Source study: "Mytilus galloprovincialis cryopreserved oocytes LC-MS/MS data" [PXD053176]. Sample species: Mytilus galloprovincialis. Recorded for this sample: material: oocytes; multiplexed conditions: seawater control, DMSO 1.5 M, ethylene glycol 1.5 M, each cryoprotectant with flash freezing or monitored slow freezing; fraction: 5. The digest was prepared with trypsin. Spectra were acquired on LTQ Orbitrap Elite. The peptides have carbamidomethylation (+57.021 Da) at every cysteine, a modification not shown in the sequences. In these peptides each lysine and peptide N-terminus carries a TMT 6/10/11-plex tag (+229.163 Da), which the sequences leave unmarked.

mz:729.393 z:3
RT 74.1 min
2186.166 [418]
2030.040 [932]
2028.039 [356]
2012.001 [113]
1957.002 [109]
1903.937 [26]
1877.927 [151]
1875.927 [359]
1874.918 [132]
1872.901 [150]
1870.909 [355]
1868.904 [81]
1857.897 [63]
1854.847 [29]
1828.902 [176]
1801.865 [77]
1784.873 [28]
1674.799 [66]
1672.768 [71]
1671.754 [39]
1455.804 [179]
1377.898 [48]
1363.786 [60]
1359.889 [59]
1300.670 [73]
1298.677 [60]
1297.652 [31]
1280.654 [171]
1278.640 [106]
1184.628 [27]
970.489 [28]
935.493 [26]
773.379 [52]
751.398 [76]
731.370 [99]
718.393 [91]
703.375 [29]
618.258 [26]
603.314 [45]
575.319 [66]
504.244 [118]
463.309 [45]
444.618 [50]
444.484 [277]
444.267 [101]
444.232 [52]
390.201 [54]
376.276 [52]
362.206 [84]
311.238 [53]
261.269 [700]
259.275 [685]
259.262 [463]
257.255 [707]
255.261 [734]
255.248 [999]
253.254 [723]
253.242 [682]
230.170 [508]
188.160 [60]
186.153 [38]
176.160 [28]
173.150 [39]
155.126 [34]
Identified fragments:
mz,ion
376.276,y1
463.309,y2
751.398,y4
1455.804,y8
390.201,b1
504.244,b2
603.314,b3
731.370,b4
718.393,b8++
362.206,a1
575.319,a3
703.375,a4
2186.166,precursor
230.170,intact tag
Proposed sequence: CNVQPIKDQCSK and a sodium ion in place of a proton (+21.982 Da), position not fixed by the fragments (0.40)
Neutral mass: 2185.157 Da